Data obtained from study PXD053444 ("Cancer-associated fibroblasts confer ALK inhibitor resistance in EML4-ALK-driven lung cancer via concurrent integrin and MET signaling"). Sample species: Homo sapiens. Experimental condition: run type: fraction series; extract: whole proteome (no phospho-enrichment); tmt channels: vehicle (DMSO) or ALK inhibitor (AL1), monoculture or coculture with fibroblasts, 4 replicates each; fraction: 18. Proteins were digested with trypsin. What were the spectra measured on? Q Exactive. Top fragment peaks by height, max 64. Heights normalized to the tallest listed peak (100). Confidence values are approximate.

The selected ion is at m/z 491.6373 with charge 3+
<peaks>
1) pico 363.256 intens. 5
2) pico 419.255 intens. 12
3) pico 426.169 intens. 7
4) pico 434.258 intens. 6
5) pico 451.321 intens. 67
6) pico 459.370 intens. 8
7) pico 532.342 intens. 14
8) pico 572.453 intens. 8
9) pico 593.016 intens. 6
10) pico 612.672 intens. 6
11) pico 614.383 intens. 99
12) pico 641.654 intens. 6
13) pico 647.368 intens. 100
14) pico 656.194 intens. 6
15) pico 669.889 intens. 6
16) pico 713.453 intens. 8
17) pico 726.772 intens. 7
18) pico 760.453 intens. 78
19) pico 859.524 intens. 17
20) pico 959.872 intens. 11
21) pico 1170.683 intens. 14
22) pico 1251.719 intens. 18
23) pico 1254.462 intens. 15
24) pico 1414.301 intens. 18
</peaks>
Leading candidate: [TMTpro]-NIDLVYK[TMTpro]
Probability: 99%
Calculated monoisotopic mass: 1471.8896 Da; Precursor error: +0.3 ppm; Share of listed intensity explained: 73%; Bond coverage: 6 of 6; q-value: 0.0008; Measured neutral mass: 1471.890 Da
Interpreted peaks: 647.368: b3; 614.383: y2; 760.453: b4; 451.321: y1; 859.524: b5; 532.342: b2; 419.255: b1; 713.453: y3